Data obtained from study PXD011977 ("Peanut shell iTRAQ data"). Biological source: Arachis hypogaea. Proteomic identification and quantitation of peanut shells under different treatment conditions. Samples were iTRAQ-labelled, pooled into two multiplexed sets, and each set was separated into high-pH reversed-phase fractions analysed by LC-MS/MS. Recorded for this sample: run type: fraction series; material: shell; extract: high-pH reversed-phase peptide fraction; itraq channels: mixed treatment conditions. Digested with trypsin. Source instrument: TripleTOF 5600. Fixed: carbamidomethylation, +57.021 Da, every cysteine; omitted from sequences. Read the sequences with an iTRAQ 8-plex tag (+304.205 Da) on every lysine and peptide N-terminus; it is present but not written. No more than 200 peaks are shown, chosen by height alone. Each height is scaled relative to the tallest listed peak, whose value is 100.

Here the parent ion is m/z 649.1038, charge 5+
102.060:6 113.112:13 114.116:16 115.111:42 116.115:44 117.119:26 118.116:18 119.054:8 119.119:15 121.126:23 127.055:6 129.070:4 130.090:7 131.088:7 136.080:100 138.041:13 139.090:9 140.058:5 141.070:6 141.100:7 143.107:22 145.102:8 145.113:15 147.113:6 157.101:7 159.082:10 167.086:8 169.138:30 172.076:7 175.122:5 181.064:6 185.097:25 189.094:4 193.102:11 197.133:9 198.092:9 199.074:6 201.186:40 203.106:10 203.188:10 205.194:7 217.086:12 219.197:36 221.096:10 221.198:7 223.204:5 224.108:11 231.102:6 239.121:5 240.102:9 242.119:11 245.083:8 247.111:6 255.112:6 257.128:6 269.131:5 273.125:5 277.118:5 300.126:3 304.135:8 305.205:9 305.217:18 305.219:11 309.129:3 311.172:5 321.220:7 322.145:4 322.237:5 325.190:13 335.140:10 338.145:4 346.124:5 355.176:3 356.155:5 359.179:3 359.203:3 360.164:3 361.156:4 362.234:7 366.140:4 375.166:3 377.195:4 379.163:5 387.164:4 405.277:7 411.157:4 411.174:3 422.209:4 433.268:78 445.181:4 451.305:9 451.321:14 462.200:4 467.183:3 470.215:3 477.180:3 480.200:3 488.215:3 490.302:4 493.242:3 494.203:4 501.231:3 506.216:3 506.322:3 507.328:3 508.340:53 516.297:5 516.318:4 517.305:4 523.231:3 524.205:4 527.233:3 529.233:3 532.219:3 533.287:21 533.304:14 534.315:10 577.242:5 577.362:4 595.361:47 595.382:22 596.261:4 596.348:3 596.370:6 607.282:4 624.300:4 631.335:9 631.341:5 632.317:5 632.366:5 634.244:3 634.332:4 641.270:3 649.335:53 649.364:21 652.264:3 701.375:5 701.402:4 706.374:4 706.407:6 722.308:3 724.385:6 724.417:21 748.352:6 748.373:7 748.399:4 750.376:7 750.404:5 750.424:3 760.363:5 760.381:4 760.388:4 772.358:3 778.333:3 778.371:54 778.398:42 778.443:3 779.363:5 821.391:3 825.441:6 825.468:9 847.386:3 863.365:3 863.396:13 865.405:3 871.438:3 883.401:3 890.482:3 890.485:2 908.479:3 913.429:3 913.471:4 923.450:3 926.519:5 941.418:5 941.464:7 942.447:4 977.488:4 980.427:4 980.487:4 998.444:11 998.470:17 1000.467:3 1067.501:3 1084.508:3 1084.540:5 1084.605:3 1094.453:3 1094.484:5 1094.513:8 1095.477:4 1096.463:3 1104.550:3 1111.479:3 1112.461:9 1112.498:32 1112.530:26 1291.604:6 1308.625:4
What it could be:
1. QTDEYGNPVQQGGGTTGYGTTTESGK (fairly high)
Mods: only the fixed ones | Calculated monoisotopic mass: 3240.5632 Da | Error: -24.8 ppm | Bonds covered: 14 of 25 | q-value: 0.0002 | Neutral mass: 3240.483 Da
Matched peaks: 113.112 = tag reporter, 114.116 = tag reporter, 115.111 = tag reporter, 116.115 = tag reporter, 117.119 = tag reporter, 118.116 = tag reporter, 119.119 = tag reporter, 305.217 = whole tag, 311.172 = internal-NPV, 325.190 = internal-PVQ, 335.140 = internal-YGN, 346.124 = internal-TDE, 379.163 = internal-TGYG, 405.277 = a1, 433.268 = b1, 451.321 = y1, 506.322 = a2, 508.340 = y2, 516.318 = b2-H2O, 534.315 = b2, 577.362 = y3-H2O, 595.361 = y3, 631.335 = b3-H2O, 632.317 = b3-NH3, 706.407 = y4-H2O, 724.417 = y4, 760.381 = b4-H2O, 778.398 = b4, 825.468 = y5, 923.450 = b5-H2O, 926.519 = y6, 941.464 = b5, 980.487 = b6-H2O, 998.470 = b6, 1084.605 = y8, 1094.513 = b7-H2O, 1112.530 = b7, 1291.604 = b9-NH3, 1308.625 = b9